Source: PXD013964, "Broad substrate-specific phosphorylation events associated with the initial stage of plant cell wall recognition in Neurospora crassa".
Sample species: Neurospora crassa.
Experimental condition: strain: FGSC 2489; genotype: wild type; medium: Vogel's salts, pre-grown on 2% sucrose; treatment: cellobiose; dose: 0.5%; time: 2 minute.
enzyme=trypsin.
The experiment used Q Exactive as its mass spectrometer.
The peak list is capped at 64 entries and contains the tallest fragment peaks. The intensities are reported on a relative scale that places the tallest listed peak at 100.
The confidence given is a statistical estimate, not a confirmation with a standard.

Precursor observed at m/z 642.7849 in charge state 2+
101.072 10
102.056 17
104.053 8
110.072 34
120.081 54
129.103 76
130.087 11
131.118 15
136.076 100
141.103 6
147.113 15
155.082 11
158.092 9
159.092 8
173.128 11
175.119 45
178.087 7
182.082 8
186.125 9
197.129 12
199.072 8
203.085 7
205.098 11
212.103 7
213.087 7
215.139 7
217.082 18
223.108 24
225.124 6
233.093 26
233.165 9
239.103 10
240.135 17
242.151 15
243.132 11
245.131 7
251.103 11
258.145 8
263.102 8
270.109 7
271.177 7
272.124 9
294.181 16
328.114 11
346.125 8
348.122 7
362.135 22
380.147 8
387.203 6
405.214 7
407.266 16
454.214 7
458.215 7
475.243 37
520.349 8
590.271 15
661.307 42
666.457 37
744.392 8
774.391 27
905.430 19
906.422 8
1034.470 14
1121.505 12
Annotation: 102.056 -> Imm-E; 104.053 -> Imm-M; 136.076 -> Imm-Y; 158.092 -> y(1)-NH3; 159.092 -> Imm-W; 175.119 -> y(1); 199.072 -> internal SE-H2O; 217.082 -> internal SE; 223.108 -> a(2); 233.093 -> b(2)-H2O; 245.131 -> internal ML; 251.103 -> b(2); 348.122 -> internal SEM; 362.135 -> b(3)-H2O; 380.147 -> b(3); 458.215 -> y(3)-NH3; 475.243 -> y(3); 590.271 -> y(4); 661.307 -> y(5); 774.391 -> y(6); 905.430 -> y(7); 1034.470 -> y(8); 1121.505 -> y(9)
Peptide candidates:
- YSEMLADNWR - 0.99
Modifications: none; Calculated monoisotopic mass: 1283.5605 Da; Intensity explained: 47%; Residues whose order the peaks leave open: N8-W9